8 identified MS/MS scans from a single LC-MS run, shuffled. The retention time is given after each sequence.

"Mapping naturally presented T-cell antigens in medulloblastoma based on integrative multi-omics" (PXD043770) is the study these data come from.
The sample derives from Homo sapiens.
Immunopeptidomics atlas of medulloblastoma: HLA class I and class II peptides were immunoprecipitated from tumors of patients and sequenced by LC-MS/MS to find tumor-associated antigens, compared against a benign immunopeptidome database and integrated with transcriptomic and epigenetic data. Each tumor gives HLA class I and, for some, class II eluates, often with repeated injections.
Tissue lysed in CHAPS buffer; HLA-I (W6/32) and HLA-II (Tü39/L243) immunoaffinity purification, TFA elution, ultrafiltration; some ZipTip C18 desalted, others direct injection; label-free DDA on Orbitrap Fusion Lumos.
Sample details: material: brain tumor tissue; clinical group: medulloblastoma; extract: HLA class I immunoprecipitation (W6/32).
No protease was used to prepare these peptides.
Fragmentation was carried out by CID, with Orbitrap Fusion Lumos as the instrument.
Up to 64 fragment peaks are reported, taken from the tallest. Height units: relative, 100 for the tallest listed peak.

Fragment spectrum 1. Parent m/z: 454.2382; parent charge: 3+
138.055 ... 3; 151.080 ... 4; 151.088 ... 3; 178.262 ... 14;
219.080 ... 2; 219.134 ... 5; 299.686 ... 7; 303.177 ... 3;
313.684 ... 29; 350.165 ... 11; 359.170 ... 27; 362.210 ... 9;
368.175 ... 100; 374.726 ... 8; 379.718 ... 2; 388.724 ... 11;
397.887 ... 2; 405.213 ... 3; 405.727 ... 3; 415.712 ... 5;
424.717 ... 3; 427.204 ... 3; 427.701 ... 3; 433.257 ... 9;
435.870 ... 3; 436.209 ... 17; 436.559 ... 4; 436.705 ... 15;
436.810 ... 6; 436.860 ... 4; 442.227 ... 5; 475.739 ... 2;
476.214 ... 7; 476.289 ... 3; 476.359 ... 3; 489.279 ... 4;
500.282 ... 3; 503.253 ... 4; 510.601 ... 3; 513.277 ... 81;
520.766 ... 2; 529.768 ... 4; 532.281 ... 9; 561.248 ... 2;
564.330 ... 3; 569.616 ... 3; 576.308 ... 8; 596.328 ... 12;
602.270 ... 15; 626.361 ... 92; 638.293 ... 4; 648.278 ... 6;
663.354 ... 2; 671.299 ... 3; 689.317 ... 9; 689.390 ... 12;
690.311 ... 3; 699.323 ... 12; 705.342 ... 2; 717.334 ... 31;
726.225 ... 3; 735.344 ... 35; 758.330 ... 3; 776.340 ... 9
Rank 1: RINELPSTM(+15.99)QR, probability 99%
Peak identities: y2 +QR (303.177), y5 +STM(+15.99) (638.293), y6 +P (735.344), y6^2 (368.175), y7^2 +L (424.717), b4 (513.277), b5 +L (626.361), b5^2 (313.684), b6^2 +P (362.210), b7^2 +S (405.727), b9^2 +TM(+15.99) (529.768), y6-18 (717.334), y6-18^2 (359.170), y7-18^2 (415.712), b9-18^2 (520.766)
Retention time: 28.3 min

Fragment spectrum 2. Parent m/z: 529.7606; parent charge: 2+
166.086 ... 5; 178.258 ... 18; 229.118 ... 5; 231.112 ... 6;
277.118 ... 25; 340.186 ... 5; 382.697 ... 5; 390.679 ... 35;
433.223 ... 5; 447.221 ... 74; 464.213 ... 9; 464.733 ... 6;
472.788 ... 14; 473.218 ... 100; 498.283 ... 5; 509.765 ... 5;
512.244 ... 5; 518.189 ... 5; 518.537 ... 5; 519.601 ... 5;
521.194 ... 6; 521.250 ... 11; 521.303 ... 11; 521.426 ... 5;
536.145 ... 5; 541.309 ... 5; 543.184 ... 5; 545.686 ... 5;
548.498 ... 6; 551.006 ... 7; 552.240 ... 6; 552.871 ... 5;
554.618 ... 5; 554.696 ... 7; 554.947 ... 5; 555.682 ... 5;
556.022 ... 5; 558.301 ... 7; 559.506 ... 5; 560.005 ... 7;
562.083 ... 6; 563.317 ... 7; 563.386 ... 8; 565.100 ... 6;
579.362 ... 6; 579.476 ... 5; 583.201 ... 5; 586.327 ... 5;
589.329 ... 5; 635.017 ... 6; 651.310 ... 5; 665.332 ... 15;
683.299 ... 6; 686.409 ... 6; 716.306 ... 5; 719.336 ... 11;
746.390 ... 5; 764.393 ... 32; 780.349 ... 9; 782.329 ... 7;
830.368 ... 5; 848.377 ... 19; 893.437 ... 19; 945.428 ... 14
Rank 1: LPESTHVEF, probability 99%
Peak identities: y1 +F (166.086), y6 (719.336), y7 +E (848.377), y8 +P (945.428), y8^2 (473.218), b3 +LPE (340.186), b7 (764.393), b7^2 (382.697), b8 +E (893.437), b8^2 (447.221), y2-18 (277.118), y7-18 (830.368), y8-18^2 (464.213), p-17^2 (521.250), internal VE (229.118), internal PESTH (552.240), internal PESTHV (651.310)
Retention time: 46.9 min

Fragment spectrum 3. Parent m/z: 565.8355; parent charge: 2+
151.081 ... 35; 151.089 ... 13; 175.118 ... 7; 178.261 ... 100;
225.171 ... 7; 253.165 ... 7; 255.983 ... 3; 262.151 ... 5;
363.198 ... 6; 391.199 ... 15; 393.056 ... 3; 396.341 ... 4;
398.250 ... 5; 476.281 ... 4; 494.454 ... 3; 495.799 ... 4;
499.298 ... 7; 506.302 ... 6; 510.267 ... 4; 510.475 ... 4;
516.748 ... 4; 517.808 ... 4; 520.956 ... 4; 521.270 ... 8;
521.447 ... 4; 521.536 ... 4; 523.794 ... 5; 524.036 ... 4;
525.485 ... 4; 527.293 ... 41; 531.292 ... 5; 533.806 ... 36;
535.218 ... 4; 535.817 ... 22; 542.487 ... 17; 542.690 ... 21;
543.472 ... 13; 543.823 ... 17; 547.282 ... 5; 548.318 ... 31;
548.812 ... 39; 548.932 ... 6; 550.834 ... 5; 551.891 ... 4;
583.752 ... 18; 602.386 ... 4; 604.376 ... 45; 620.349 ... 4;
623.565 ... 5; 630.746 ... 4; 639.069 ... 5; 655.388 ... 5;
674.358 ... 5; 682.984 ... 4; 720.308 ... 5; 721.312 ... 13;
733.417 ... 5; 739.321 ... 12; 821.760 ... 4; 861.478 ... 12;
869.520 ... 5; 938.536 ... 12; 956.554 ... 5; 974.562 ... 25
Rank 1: RLQEKLTSR, probability 99%
Peak identities: y1 +R (175.118), y2 +S (262.151), y3 +T (363.198), y4 +L (476.281), y5 +K (604.376), y6 +E (733.417), y7 +Q (861.478), y8 +L (974.562), b3 +RLQ (398.250), b4 +E (527.293), b5 +K (655.388), b7 +LT (869.520), b8 +S (956.554), b2-17 (253.165), b4-17 (510.267), b8-18 (938.536), a4 (499.298)
Retention time: 18.6 min

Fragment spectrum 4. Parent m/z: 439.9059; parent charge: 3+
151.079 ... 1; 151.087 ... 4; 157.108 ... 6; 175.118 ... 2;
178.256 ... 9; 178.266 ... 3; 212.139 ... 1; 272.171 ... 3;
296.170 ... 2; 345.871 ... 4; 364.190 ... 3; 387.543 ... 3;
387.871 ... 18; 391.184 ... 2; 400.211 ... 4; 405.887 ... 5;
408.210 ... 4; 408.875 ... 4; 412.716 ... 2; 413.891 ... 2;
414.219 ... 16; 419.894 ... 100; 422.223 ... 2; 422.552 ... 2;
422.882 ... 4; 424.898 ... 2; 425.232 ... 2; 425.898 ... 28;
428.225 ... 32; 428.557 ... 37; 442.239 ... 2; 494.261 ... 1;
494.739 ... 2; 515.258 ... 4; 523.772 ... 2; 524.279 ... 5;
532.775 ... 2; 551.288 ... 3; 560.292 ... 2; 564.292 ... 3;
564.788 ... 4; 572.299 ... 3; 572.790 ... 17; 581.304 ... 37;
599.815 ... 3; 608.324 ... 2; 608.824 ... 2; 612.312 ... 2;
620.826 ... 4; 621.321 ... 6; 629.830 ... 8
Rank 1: RNHYRRYPR, probability 99%
Peak identities: y1 +R (175.118), y2 +P (272.171), y4^2 +RY (296.170), y7^2 +HYR (524.279), y8^2 +N (581.304), y8^3 (387.871), b3 +RNH (408.210), b5^2 +YR (364.190), b6^2 +R (442.239), b7^2 +Y (523.772), b8^2 +P (572.299), y1-18 (157.108), y8-17^2 (572.790), b3-17 (391.184), b7-17^2 (515.258)
Retention time: 14.6 min

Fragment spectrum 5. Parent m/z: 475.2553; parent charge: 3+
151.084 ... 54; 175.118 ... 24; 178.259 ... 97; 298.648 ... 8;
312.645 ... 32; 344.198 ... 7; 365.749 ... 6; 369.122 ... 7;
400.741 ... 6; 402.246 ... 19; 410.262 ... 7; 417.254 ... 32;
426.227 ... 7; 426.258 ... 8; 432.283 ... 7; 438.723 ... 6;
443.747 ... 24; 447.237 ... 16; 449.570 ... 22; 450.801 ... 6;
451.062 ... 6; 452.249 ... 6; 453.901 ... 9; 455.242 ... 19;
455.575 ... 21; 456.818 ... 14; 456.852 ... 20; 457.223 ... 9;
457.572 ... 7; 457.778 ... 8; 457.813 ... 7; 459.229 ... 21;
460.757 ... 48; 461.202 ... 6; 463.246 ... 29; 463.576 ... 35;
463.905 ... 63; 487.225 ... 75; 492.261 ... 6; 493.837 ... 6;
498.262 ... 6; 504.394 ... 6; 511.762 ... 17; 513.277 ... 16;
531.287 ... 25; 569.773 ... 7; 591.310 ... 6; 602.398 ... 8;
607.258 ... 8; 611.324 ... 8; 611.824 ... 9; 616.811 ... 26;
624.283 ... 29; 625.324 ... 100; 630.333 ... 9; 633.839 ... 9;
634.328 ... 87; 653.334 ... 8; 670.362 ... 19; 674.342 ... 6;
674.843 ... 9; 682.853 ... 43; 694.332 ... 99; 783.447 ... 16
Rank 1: RSNEHIRELNR, probability 99%
Peak identities: y1 +R (175.118), y3 +LN (402.246), y4 +E (531.287), y5^2 +R (344.198), y6^2 +I (400.741), y10^2 (634.328), b4 (487.225), b5 +H (624.283), b5^2 (312.645), b7^2 +IR (447.237), b8^2 +E (511.762), b10^2 +LN (625.324), y4-18 (513.277), y5-17 (670.362), y6-17 (783.447), y7-17^2 (460.757), b5-17 (607.258), b7-17^2 (438.723), b10-17^2 (616.811), a4 (459.229)
Retention time: 17.4 min

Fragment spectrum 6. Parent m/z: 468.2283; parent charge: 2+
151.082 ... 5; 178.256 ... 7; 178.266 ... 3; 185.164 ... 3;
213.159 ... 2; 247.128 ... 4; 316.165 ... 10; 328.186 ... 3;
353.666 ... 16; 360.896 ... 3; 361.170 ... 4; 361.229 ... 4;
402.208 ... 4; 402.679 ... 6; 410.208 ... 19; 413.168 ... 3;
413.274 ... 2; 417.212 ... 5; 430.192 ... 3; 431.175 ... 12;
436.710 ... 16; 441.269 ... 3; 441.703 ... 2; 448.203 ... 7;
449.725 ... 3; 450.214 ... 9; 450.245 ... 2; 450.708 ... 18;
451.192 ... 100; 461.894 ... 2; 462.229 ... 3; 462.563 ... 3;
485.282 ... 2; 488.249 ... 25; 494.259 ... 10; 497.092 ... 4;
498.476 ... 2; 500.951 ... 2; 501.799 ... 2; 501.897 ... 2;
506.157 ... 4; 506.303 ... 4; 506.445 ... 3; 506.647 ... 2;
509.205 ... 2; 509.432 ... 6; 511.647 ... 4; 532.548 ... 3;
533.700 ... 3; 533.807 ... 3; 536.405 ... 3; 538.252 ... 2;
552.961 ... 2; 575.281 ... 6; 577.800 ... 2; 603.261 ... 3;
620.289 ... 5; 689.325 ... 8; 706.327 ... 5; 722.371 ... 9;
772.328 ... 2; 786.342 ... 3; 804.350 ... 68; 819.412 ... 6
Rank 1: FPATASNDL, probability 98%
Peak identities: y2 +DL (247.128), y3 +N (361.170), y4 +S (448.203), y6 +TA (620.289), b3 +FPA (316.165), b4 +T (417.212), b5 +A (488.249), b6 +S (575.281), b7 +N (689.325), b8 +D (804.350), y4-18 (430.192), y4-17 (431.175), y6-17 (603.261), b8-18 (786.342)
Retention time: 48.9 min

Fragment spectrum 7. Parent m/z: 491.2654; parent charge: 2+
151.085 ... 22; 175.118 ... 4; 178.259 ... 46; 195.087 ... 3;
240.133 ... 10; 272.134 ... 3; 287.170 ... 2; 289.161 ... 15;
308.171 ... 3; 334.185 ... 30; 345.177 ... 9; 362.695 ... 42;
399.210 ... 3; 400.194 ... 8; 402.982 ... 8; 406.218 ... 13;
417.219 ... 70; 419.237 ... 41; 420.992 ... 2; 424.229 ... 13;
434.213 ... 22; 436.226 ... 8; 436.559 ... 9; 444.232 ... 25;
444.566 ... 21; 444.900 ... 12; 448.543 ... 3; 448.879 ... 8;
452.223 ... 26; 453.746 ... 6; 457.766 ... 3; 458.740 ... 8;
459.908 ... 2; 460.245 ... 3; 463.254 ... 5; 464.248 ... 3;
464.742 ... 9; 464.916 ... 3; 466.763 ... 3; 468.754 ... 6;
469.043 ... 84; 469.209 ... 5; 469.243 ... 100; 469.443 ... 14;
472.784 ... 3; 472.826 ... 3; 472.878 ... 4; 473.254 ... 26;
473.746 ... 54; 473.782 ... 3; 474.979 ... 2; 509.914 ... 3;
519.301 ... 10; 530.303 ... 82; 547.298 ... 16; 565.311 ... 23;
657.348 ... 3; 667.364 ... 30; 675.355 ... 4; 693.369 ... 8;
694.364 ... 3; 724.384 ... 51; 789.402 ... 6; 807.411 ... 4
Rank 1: GSLGHLQNR, probability 99%
Peak identities: y1 +R (175.118), y2 +N (289.161), y3 +Q (417.219), y4 +L (530.303), y5 +H (667.364), y5^2 (334.185), y6 +G (724.384), y6^2 (362.695), y7^2 +L (419.237), b5 (452.223), b6 +L (565.311), b7 +Q (693.369), b8 +N (807.411), y2-17 (272.134), y3-18 (399.210), y3-17 (400.194), y8-18^2 (453.746), b3-18 (240.133), b5-18 (434.213), b6-18 (547.298), b7-18 (675.355), b8-18 (789.402), a5 (424.229), internal GH (195.087), internal LGH (308.171), internal GHLQ (436.226)
Retention time: 18.9 min

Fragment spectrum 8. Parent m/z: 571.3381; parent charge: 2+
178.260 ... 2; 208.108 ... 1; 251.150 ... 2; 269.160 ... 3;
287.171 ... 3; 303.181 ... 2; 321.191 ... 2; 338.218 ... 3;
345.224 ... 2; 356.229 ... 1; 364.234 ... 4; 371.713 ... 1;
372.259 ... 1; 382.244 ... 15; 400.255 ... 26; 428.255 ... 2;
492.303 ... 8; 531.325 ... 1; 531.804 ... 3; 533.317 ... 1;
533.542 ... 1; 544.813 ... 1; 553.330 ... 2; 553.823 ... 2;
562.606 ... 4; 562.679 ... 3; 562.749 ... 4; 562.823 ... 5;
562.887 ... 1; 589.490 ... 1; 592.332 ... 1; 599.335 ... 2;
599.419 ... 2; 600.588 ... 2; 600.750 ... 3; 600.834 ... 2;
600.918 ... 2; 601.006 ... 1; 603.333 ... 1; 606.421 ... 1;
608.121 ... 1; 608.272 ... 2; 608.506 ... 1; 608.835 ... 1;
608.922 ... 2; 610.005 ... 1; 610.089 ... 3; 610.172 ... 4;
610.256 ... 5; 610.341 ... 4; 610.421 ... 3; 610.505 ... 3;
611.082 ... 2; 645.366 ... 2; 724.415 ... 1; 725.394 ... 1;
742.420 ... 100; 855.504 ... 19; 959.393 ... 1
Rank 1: GTKLPNSVLGR, probability 99%
Peak identities: y3 +LGR (345.224), y5 +SV (531.325), y6 +N (645.366), y7 +P (742.420), y7^2 (371.713), y8 +L (855.504), y8^2 (428.255), y9^2 +K (492.303), b3 +GTK (287.171), b4 +L (400.255), y7-18 (724.415), y7-17 (725.394), b3-18 (269.160), b4-18 (382.244), a4 (372.259), p-17^2 (562.823)
Retention time: 34.6 min